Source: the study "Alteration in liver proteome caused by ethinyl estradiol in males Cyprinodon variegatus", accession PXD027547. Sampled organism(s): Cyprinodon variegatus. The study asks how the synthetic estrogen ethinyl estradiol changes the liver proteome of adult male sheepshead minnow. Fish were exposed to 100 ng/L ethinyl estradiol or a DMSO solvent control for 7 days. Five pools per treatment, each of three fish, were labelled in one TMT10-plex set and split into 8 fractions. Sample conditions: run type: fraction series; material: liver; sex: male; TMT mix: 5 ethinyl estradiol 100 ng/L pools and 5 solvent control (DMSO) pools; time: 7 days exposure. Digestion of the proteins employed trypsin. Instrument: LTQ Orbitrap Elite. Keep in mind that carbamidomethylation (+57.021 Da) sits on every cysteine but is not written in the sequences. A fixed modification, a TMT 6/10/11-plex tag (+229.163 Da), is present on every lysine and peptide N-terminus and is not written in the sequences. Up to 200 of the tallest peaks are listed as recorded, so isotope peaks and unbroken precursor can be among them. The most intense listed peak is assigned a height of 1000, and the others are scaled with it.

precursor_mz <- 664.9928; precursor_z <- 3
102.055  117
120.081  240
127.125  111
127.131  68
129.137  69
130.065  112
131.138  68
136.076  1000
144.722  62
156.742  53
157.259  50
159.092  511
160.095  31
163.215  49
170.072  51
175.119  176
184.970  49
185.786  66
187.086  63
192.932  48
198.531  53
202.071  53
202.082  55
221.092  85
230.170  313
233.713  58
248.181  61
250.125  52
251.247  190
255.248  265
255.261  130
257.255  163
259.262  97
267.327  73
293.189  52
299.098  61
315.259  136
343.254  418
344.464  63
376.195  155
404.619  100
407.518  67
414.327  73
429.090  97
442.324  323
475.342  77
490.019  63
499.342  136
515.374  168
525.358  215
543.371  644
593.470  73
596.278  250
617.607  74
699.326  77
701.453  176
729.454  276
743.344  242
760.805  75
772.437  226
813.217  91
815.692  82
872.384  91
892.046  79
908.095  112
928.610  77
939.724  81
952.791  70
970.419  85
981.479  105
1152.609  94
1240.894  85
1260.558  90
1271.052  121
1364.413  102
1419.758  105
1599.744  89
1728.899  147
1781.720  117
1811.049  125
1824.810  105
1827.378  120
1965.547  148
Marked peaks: y1 175.12; y3 376.20; y5 596.28; y6 743.34; y7 872.38; b1 343.25; b2 442.32; b3 543.37; b4 729.45; b3-H2O 525.36; b11-H2O 1599.74; a1 315.26; a2 414.33; a3 515.37; a4 701.45; SN internal 202.08; GY internal 221.09; immonium E 102.06; immonium F 120.08; immonium Y 136.08; immonium W 159.09; intact tag 230.17; reporter 127.13; reporter 127.13; reporter 129.14; reporter 131.14; immonium W 13C 160.10
ID: LVTWYDNEFGYSNR
How sure: 99%
Lower-ranked matches: none in contention
Modified residues: only the fixed ones
Molecular formula: C89[13C]4H130N21[15N]O27
Explained intensity: 54%
Backbone bonds with an ion: 9 of 13
Protein: Glyceraldehyde-3-phosphate dehydrogenase (A0A3Q2G876)
Protein's organism: Cyprinodon variegatus